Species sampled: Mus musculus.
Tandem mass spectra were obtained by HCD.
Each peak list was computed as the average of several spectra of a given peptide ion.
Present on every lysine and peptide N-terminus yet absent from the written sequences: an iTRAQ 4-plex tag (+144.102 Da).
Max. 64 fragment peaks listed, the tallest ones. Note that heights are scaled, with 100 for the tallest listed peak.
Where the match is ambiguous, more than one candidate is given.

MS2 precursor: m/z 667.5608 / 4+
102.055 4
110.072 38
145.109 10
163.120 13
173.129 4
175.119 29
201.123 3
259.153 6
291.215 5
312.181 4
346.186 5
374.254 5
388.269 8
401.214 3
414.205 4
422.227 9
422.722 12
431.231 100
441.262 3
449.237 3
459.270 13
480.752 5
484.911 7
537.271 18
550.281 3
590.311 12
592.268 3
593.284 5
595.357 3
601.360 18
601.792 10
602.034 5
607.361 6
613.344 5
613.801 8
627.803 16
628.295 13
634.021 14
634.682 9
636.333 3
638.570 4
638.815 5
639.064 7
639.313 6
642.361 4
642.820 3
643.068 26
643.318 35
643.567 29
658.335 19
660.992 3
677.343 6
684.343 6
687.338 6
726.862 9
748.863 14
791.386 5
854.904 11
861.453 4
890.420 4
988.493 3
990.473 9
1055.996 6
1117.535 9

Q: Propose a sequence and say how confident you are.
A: NSLMSLS[Phospho]EEHLEPDQRQHHR
Certainty: 98%

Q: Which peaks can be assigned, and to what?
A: 431.231 y6++; 110.072 imm. H; 643.318 precursor-H3PO4++++ M+1; 643.567 precursor-H3PO4++++ M+2; 175.119 y1; 643.068 precursor-H3PO4++++; 658.335 y10++; 537.271 y8++; 627.803 b10-H3PO4++; 748.863 b12-H3PO4++; 459.270 b3; 628.295 b10-H3PO4++ M+1; 422.722 y6-NH3++; 590.311 b4; 854.904 b14-H3PO4++; 145.109 intact tag; 601.792 y9++; 990.473 y16-H3PO4++; 1117.535 b9-H3PO4; 726.862 y11++; 422.227 int(RQH); 484.911 y11+++; 677.343 b5; 1055.996 y17-H3PO4++; 684.343 b11-H3PO4++; 259.153 b1; 791.386 y12++; 346.186 b2; 593.284 y9-NH3++; 890.420 y14-H3PO4++; 173.129 int(SL-CO); 861.453 y6; 102.055 imm. E; 312.181 y2; 988.493 b8-H3PO4; 550.281 int(QRQH); 441.262 b3-H2O; 201.123 int(SL); 449.237 y3

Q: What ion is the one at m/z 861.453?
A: The signal at m/z 861.453 is annotated y6: the last 6 residues (QRQHHR), charge 1+.

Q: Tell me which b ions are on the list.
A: b1, b2, b3, b4 and b5.